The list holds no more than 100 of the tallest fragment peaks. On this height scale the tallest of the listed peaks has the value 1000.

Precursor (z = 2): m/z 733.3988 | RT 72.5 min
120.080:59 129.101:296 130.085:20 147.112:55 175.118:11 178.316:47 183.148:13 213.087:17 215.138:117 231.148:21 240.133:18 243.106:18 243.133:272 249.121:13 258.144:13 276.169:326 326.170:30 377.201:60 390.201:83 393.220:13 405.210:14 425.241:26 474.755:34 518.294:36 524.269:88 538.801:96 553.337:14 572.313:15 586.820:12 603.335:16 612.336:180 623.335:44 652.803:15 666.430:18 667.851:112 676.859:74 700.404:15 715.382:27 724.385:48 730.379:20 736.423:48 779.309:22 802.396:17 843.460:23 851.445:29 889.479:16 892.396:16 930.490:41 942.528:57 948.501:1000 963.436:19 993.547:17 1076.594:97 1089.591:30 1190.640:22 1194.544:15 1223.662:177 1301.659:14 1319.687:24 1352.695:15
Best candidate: IEFKPDIVFTEK
P(correct): 99%
Mods: none
Elemental formula: C70H108N14O20
Calculated mass: 1464.7864 Da
Matched intensity: 91%
Specificity: one end was not made by the enzyme
Interpreted peaks:
  120.080 Imm-F
  129.101 y1-18
  130.085 y1-17
  147.112 y1
  213.087 int. PD
  215.138 a2
  243.133 b2
  249.121 int. FT
  258.144 y2-18
  276.169 int. FK
  326.170 int. PDI
  377.201 y3
  390.201 b3
  405.210 int. EFK
  425.241 int. PDIV
  474.755 y8(2+)
  518.294 b4
  524.269 y4
  538.801 y9(2+)
  586.820 b10-18(2+)
  603.335 y10-18(2+)
  612.336 y10(2+)
  623.335 y5
  667.851 y11-18(2+)
  676.859 y11(2+)
  724.385 precursor-18(2+)
  730.379 b6
  736.423 y6
  843.460 b7
  851.445 y7
  930.490 y8-18
  942.528 b8
  948.501 y8
  1076.594 y9
  1089.591 b9
  1190.640 b10
  1223.662 y10
  1301.659 b11-18
  1319.687 b11
  1352.695 y11

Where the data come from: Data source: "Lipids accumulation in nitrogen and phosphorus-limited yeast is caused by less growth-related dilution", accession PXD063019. The study covers Yarrowia lipolytica and Rhodotorula toruloides. Sample conditions: strain: IFO0880; material: cells; method: label-free data-dependent acquisition, Orbitrap Fusion Lumos. Proteins were digested with trypsin. Fragmentation method: HCD.